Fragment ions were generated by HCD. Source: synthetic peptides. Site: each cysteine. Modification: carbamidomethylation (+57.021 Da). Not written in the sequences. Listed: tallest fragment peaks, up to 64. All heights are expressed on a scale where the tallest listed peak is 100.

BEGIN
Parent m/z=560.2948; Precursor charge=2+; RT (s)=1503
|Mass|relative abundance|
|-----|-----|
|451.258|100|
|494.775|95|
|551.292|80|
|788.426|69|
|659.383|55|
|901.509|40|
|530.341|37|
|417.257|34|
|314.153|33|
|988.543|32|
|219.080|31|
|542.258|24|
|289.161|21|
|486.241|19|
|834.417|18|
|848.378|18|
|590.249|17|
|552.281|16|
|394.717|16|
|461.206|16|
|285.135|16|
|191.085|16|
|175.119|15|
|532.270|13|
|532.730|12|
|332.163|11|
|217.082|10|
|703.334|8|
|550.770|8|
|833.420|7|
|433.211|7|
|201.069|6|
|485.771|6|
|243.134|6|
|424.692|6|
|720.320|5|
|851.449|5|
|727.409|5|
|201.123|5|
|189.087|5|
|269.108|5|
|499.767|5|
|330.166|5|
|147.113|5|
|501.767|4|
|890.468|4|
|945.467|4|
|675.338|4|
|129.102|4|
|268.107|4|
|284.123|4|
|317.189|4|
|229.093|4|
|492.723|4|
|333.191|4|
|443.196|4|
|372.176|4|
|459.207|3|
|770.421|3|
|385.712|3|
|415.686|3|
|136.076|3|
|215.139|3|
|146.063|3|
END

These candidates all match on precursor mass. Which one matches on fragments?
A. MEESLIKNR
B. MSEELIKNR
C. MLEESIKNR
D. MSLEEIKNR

Answer: D, MSLEEIKNR. For the b and y ions, the match counts are 9 for A, 12 for B, 9 for C and 17 for D.

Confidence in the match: 99%
Assigned peaks:
y1	175.119
a2	191.085
b2-18	201.069
internal-SL	201.123
internal-LE-28	215.139
b2	219.080
internal-LE	243.134
y2	289.161
b3-18	314.153
internal-SLE	330.166
b3	332.163
internal-LEE	372.176
y6-18(2+)	385.712
y6(2+)	394.717
y3	417.257
a4	433.211
b4-18	443.196
y7(2+)	451.258
internal-SLEE	459.207
b4	461.206
y8-18(2+)	485.771
y8(2+)	494.775
y4	530.341
p-18(2+)	551.292
b5	590.249
y5	659.383
a6	675.338
b6	703.334
y6-18	770.421
y6	788.426
y7	901.509
b8	945.467
y8	988.543